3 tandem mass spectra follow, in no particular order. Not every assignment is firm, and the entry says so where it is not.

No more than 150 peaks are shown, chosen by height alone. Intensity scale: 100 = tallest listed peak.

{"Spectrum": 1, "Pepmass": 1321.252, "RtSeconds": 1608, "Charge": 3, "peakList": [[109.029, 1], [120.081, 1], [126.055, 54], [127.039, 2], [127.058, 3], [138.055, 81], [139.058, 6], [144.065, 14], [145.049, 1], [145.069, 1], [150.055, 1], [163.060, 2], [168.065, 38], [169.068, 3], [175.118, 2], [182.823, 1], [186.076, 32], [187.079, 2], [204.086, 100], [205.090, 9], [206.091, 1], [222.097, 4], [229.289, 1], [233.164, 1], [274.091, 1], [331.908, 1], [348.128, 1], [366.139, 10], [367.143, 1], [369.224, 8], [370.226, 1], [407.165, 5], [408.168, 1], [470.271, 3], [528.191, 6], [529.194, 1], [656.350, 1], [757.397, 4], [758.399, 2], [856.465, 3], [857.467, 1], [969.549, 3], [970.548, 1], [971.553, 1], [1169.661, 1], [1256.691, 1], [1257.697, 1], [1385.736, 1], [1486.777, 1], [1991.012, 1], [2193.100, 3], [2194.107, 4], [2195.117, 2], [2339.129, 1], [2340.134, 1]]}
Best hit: unidentified

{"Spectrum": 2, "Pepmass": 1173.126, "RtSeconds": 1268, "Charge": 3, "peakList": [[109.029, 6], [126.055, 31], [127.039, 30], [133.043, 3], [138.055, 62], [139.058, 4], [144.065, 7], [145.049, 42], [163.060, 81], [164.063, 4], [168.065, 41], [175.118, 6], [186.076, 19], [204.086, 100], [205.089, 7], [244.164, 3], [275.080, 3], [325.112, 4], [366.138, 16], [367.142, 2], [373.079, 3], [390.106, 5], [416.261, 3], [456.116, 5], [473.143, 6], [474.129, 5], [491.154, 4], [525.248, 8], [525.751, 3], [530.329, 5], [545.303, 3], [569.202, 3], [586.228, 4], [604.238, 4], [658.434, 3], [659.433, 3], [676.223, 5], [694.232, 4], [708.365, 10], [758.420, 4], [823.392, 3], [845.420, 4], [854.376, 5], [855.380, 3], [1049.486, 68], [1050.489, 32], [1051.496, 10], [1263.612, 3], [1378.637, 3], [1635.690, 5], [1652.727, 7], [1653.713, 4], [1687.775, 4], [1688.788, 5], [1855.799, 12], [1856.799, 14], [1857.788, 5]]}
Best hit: C[Carbamidomethyl]N[Glycan:HexNAc2Hex9]DTIPEDYEIQR, strong, 90%
Modified residues: carbamidomethylation on C1 and an N-glycan of composition HexNAc2Hex9 on N2
Matched intensity: 65%
Protein: Cartilage oligomeric matrix protein (COMP, F6U3D3)
Matched peaks: a1 133.04 | oxonium HexNAc fragment 138.06 | oxonium HexNAc fragment isotope 139.06 | oxonium HexNAc fragment 144.07 | oxonium HexNAc-2H2O 168.07 | y1 175.12 | oxonium HexNAc-H2O 186.08 | oxonium HexNAc 204.09 | oxonium HexNAc isotope 205.09 | b2 275.08 | oxonium HexHexNAc 366.14 | oxonium HexHexNAc isotope 367.14 | b3-NH3 373.08 | b3 390.11 | y3 416.26 | b4-H2O 473.14 | b4-NH3 474.13 | b4 491.15 | y8++ 525.25 | y8++ isotope 525.75 | y4 545.30 | b5-H2O 586.23 | b5 604.24 | y5 708.37 | y6 823.39 | y8 1049.49 | y8 isotope 1050.49 | y8 2nd isotope 1051.50 | y10 1263.61 | y11 1378.64 | Y0 1652.73 | Y1 1855.80 | Y1 isotope 1856.80 | Y1 2nd isotope 1857.79

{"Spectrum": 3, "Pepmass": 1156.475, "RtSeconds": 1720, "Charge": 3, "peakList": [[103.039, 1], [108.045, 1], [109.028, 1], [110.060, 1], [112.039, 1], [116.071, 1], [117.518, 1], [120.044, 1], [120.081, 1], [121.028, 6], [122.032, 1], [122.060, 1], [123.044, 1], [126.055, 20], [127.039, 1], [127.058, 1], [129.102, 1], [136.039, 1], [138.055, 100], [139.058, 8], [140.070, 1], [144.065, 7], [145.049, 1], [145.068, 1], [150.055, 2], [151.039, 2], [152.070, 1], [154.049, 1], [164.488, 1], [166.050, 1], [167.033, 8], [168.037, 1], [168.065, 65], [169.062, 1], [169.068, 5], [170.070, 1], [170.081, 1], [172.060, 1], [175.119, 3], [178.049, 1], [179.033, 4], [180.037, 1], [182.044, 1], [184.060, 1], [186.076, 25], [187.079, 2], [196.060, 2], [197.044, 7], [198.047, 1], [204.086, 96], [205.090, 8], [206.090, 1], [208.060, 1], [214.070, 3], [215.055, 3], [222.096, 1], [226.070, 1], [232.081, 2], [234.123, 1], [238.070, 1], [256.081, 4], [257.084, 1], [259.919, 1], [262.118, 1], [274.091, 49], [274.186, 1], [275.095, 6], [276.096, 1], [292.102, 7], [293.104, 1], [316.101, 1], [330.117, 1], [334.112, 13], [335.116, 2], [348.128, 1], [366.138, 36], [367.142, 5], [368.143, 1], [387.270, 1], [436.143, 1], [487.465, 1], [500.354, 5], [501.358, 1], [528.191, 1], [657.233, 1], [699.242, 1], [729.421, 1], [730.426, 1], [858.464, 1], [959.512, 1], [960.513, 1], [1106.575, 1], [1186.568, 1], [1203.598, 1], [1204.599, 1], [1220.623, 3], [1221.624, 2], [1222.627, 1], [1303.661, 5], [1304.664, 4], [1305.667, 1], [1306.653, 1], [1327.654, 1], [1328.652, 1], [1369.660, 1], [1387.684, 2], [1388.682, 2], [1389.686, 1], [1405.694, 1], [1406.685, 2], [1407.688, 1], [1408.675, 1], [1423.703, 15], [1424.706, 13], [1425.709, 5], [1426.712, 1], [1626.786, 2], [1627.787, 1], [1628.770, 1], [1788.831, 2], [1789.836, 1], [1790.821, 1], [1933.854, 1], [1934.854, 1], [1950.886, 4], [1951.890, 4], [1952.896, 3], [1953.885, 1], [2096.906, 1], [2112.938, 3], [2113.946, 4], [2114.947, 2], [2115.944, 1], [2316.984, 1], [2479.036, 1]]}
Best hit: N[Glycan:HexNAc5Hex4NeuAc2]FTENDLLVR isolated at M+1, strong, 90%
Modified residues: an N-glycan of composition HexNAc5Hex4NeuAc2 on N1
Matched intensity: 79%
Protein: Prothrombin (F2, F7BFJ1)
Matched peaks: oxonium HexNAc fragment 138.06 | oxonium HexNAc fragment isotope 139.06 | oxonium HexNAc fragment 144.07 | oxonium HexNAc fragment isotope 145.07 | oxonium HexNAc-2H2O 168.07 | oxonium HexNAc-2H2O isotope 169.07 | oxonium HexNAc-2H2O 2nd isotope 170.07 | y1 175.12 | oxonium HexNAc-H2O 186.08 | oxonium HexNAc-H2O isotope 187.08 | oxonium HexNAc 204.09 | oxonium HexNAc isotope 205.09 | oxonium HexNAc 2nd isotope 206.09 | oxonium NeuAc-H2O 274.09 | oxonium NeuAc-H2O isotope 275.10 | oxonium NeuAc-H2O 2nd isotope 276.10 | oxonium NeuAc 292.10 | oxonium NeuAc isotope 293.10 | oxonium HexHexNAc 366.14 | oxonium HexHexNAc isotope 367.14 | oxonium HexHexNAc 2nd isotope 368.14 | y4 500.35 | y4 isotope 501.36 | y6 729.42 | y6 isotope 730.43 | y8 959.51 | y8 isotope 960.51 | Y0 1220.62 | Y0 isotope 1221.62 | Y0 2nd isotope 1222.63 | Y1 1423.70 | Y1 isotope 1424.71 | Y1 2nd isotope 1425.71 | Y1 3rd isotope 1426.71 | Y2 1626.79 | Y2 isotope 1627.79 | Y3 1788.83 | Y3 isotope 1789.84 | Y4 1950.89 | Y4 isotope 1951.89 | Y4 2nd isotope 1952.90 | Y4 3rd isotope 1953.89 | Y5 2112.94 | Y5 isotope 2113.95 | Y5 2nd isotope 2114.95 | Y5 3rd isotope 2115.94

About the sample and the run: The sample was taken from Equus caballus. Proteins were proteolysed with trypsin. Instrument used: Q Exactive.